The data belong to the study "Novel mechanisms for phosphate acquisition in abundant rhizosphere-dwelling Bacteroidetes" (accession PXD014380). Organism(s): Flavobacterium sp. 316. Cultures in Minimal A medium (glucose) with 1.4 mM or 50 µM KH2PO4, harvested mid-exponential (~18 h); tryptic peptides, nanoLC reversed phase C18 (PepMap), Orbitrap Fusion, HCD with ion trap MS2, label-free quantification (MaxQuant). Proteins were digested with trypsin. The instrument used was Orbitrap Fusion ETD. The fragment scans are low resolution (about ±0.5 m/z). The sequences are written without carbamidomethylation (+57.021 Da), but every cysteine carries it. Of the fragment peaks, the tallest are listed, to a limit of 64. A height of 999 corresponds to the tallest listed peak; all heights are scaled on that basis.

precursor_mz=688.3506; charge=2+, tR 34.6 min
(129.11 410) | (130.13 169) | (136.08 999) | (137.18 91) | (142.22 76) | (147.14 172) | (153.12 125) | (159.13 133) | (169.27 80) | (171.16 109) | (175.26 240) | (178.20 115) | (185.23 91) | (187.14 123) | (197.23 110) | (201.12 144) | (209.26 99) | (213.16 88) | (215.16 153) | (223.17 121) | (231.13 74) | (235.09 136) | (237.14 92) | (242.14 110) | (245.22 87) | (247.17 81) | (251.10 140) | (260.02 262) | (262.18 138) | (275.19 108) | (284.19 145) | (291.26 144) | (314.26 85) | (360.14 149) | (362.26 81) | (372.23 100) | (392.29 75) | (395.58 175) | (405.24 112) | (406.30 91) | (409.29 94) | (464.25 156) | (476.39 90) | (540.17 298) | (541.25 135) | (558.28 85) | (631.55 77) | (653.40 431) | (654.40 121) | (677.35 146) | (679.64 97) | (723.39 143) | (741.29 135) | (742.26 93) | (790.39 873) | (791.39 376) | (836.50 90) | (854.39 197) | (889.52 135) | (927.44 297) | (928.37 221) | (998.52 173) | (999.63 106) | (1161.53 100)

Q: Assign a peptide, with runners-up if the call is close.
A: LTYAHHIMFSR 99%

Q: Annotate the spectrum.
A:
136.08  immonium Y
790.39  y(6)
653.40  y(5)
791.39  y(6) isotope
540.17  y(4)
927.44  y(7)
175.26  y(1)
928.37  y(7) isotope
998.52  y(8)
464.25  y(7)(2+)
215.16  b(2)
360.14  b(3)-H2O
723.39  b(6)
262.18  y(2)
541.25  y(4) isotope
187.14  a(2)
654.40  y(5) isotope
197.23  b(2)-H2O
999.63  y(8) isotope
1161.53  y(9)
679.64  precursor-H2O(2+)
409.29  y(3)
836.50  b(7)
392.29  y(3)-NH3

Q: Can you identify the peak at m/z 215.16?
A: The ion b(2) gives the peak at m/z 215.16; it corresponds to the first 2 residues (LT), charge 1+.

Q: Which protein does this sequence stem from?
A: Type IX secretion system membrane protein, PorP/SprF family (SAMN02927916_0214, A0ABY0M5H5, Flavobacterium anhuiense), residues 102 to 112; it is shared, with other genes numbering 2.

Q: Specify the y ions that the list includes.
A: y1, y2, y3, y4, y5, y6, y7, y8 and y9.